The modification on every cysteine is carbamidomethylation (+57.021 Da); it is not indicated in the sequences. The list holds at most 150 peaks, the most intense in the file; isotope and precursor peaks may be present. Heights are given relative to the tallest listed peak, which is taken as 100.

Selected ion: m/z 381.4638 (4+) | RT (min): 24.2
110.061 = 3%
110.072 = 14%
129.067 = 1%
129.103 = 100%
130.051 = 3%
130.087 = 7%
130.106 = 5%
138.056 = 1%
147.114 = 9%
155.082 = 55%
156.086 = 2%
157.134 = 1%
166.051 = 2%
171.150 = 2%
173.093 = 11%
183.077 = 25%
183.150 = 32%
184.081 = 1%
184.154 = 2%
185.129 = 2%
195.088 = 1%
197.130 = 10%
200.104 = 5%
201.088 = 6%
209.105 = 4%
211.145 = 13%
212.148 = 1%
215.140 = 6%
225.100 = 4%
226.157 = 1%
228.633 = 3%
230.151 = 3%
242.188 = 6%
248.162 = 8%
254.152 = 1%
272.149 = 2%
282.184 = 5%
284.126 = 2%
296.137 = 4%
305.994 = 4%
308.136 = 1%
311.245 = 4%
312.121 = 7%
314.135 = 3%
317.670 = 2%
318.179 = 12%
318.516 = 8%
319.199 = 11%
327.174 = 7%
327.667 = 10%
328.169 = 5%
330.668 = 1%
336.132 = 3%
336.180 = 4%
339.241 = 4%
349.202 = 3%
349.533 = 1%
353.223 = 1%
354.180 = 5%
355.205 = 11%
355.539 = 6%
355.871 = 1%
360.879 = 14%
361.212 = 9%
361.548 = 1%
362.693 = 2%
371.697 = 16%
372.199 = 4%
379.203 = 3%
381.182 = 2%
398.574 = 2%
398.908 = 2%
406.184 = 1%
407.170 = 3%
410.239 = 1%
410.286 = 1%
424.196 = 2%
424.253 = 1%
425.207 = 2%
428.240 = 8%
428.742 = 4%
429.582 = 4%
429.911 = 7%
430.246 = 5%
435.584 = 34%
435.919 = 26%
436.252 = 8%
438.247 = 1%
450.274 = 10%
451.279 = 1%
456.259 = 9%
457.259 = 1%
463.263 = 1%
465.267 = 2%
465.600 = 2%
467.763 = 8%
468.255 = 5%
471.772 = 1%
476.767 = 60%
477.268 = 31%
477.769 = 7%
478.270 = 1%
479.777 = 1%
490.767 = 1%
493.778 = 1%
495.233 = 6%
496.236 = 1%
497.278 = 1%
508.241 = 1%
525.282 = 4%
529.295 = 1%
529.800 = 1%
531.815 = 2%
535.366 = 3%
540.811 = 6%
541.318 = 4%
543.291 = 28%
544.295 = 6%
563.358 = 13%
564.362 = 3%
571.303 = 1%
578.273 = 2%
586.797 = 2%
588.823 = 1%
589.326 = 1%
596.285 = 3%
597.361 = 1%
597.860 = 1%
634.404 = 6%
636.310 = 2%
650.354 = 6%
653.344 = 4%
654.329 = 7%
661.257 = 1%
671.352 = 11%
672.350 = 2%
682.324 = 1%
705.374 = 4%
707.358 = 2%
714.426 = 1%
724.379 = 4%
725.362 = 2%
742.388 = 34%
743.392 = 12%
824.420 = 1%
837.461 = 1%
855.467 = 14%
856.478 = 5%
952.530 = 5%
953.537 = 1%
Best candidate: EAEIKPLAQSHATK, firm
Modified residues: none | Calculated monoisotopic mass: 1521.8151 Da | Error: +7.2 ppm | Intensity explained: 69% | Bond coverage: 13 of 13 | Order not shown by the fragments: none
Assignments:
110.07: immonium H
129.10: y1-H2O+
130.09: y1-NH3+
130.11: y1-H2O+ 13C
147.11: y1+
157.13: int. LA-CO
173.09: a2+
183.08: b2-H2O+
183.15: int. PL-CO
184.08: b2-H2O+ 13C
184.15: int. PL-CO 13C
185.13: int. LA
200.10: int. AQ
201.09: b2+
209.11: int. HA
211.15: int. PL
212.15: int. PL 13C
225.10: int. SH
226.16: int. KP
228.63: y4++
230.15: y2-H2O+
242.19: int. IK
248.16: y2+
272.15: y5++
282.18: int. PLA
296.14: int. SHA
312.12: b3-H2O+
318.18: y9+++
318.52: y9+++ 13C
319.20: y3+
327.17: y6-H2O++
327.67: y6-NH3++
328.17: y6-NH3++ 13C
336.18: y6++
339.24: int. IKP
349.20: y13++++
360.88: y10+++
361.21: y10+++ 13C
361.55: y10+++ 13C2
362.69: y7-H2O++
371.70: y7++
372.20: y7++ 13C
398.57: y11+++
398.91: y11+++ 13C
424.20: int. AQSH
425.21: b4-H2O+
428.24: y8++
428.74: y8++ 13C
438.25: y4-H2O+
456.26: y4+
457.26: y4+ 13C
465.27: y13+++
465.60: y13+++ 13C
467.76: y9-H2O++
468.26: y9-NH3++
476.77: y9++
477.27: y9++ 13C
477.77: y9++ 13C2
478.27: y9++ 13C3
497.28: int. PLAQS
525.28: y5-H2O+
531.82: y10-H2O++
540.81: y10++
543.29: y5+
544.30: y5+ 13C
597.36: y11++
597.86: y11++ 13C
650.35: b6-H2O+
653.34: y6-H2O+
654.33: y6-NH3+
671.35: y6+
672.35: y6+ 13C
724.38: y7-H2O+
725.36: y7-NH3+
742.39: y7+
743.39: y7+ 13C
837.46: y8-H2O+
855.47: y8+
856.48: y8+ 13C
952.53: y9+
953.54: y9+ 13C

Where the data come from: Sample species: Homo sapiens. The fragmentation method was HCD.